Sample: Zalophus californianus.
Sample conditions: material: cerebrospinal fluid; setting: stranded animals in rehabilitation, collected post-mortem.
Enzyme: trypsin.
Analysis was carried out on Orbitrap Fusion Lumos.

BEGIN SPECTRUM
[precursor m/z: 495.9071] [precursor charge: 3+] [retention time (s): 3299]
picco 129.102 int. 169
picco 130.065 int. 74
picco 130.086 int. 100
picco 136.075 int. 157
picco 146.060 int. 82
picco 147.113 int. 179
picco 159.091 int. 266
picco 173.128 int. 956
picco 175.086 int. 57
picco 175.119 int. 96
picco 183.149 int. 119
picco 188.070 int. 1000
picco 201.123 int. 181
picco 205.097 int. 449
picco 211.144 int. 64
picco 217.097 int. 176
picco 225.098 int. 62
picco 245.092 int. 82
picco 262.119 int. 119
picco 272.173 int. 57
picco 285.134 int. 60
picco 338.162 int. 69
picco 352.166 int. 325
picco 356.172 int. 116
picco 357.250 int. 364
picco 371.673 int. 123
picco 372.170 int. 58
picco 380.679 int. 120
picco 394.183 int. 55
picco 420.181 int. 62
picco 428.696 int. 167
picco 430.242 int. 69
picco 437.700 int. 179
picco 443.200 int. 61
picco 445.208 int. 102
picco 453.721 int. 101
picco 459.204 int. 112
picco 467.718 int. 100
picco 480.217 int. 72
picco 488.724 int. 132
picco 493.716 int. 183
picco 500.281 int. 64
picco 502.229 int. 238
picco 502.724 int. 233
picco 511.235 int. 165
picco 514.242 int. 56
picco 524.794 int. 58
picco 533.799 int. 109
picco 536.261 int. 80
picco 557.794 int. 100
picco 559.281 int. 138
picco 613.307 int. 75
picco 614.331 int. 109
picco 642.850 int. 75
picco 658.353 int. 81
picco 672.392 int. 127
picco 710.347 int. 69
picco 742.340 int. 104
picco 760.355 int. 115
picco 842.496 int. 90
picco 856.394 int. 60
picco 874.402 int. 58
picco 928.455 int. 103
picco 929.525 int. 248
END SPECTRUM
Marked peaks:
y1: 205.097
y2: 352.166
b2: 262.119
b9++: 467.718
b10++: 511.235
b2-NH3: 245.092
b9-NH3++: 459.204
b10-H2O++: 502.229
b10-NH3++: 502.724
imm. W: 159.091
Call: FNGGGHINHSIFW (0.90)
Chemical formula: C70H92N20O17 | Precursor mass error: +3.1 ppm | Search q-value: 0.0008 | From protein: Superoxide dismutase (SOD2, A0A6J2DQV0) | Residues: 90-102 | Peptide ends: one end was not made by the enzyme | Residues the ladder does not order: F1-N2, G3-H9